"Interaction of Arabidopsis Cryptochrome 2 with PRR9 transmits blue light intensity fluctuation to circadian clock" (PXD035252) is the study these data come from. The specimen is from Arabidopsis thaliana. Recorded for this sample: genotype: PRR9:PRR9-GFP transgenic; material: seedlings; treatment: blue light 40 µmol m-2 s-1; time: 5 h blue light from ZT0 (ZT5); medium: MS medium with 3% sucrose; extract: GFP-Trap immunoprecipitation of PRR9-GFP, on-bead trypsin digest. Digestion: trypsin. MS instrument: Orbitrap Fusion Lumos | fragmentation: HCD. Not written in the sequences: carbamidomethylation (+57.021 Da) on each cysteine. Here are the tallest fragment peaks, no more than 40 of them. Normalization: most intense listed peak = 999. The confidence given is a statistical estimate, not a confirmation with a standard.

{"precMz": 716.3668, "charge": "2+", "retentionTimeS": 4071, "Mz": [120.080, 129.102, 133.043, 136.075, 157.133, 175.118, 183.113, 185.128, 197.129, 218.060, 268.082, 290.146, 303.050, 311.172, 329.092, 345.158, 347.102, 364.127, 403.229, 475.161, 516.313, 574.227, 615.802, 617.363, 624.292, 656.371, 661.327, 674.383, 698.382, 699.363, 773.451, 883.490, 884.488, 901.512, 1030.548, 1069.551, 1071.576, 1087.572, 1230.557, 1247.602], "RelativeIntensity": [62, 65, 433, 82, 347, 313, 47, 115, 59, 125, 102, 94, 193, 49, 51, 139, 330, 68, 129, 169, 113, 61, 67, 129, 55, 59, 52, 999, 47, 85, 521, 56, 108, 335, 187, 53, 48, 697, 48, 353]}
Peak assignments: 175.118: y1, 290.146: y2, 403.229: y3, 516.313: y4, 617.363: y5, 674.383: y6, 773.451: y7, 901.512: y8, 1030.548: y9, 1087.572: y10, 1247.602: y11, 185.128: b2, 345.158: b3, 656.371: y6-H2O, 883.490: y8-H2O, 884.488: y8-NH3, 157.133: a2, 218.060: internal CG, 329.092: internal CGE-H2O, 347.102: internal CGE, 475.161: internal CGEQ, 133.043: Imm-C(cam)
Sequence: ALCGEQVGTLIDR
Posterior probability: 0.99
PTMs: only the fixed ones | Formula: C59H102N18O21S | Precursor mass error: +0.2 ppm | Intensity explained: 82% | Species: Arabidopsis thaliana | Neutral mass: 1430.719 Da | Residues the ladder does not order: A1-L2